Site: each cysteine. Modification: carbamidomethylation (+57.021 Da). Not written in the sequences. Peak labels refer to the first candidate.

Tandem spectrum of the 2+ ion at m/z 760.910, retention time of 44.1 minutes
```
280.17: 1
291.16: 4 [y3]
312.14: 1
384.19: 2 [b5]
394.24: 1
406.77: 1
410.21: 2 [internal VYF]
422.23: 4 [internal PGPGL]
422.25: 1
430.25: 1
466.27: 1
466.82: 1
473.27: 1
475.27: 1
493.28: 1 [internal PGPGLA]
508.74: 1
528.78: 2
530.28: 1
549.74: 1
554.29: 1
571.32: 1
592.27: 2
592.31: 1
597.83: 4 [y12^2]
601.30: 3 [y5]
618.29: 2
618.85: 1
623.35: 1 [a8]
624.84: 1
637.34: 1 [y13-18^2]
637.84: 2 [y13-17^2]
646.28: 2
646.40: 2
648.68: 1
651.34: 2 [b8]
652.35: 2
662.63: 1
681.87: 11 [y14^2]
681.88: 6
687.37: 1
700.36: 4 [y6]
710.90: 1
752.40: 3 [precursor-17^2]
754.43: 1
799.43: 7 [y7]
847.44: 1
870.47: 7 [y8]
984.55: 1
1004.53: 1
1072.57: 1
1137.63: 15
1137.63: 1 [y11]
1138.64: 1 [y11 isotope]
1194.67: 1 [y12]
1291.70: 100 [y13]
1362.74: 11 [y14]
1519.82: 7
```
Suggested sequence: SAAPGPGLAVVYFGSK, probability 0.99
Theoretical neutral mass: 1519.8035 Da | Matched intensity: 71% | Protein's organism: Caulobacter vibrioides

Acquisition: Sample organism: Caulobacter vibrioides NA1000. The sample: strain: NA1000; medium: PYE. The proteins had been digested by trypsin. What were the spectra measured on? timsTOF Pro.